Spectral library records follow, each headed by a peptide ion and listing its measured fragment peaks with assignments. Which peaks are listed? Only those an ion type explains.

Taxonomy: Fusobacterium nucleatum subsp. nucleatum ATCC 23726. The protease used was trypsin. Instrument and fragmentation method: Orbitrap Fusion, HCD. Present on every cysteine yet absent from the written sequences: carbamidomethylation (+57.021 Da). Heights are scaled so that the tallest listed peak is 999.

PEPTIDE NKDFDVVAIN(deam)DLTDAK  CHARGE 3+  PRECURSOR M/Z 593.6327
147.113  180 "y1"
218.149  229 "y2"
229.119  178 "IN(deam) internal"
434.224  220 "y4"
505.249  205 "b4"
602.254  153 "b5-H2O"
620.271  446 "b5"
662.348  191 "y6"
719.345  825 "b6"
777.363  999 "y7"
808.392  206 "b15-NH3++"
889.440  222 "b8"
890.450  460 "y8"
961.496  216 "y9"
Confidence: 0.98

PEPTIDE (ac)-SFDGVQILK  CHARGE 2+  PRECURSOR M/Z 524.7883
101.070  53 "immonium Q"
102.055  232 "a1"
120.081  574 "immonium F"
129.102  167 "y1-H2O"
130.086  105 "y1-NH3"
147.113  227 "y1"
214.156  55 "QI-CO internal"
228.135  56 "VQ internal"
242.150  47 "QI internal"
249.124  999 "a2"
259.109  203 "b2-H2O"
260.198  207 "y2"
263.106  52 "FD internal"
272.125  161 "DGV internal"
277.118  74 "b2"
285.157  165 "GVQ internal"
373.282  155 "y3"
392.146  55 "b3"
398.242  101 "GVQI internal"
400.184  334 "DGVQ internal"
431.154  46 "b4-H2O"
449.168  64 "b4"
483.333  47 "y4-H2O"
501.342  108 "y4"
548.241  45 "b5"
657.431  325 "y6"
772.458  706 "y7"
919.518  53 "y8"
Confidence: 0.90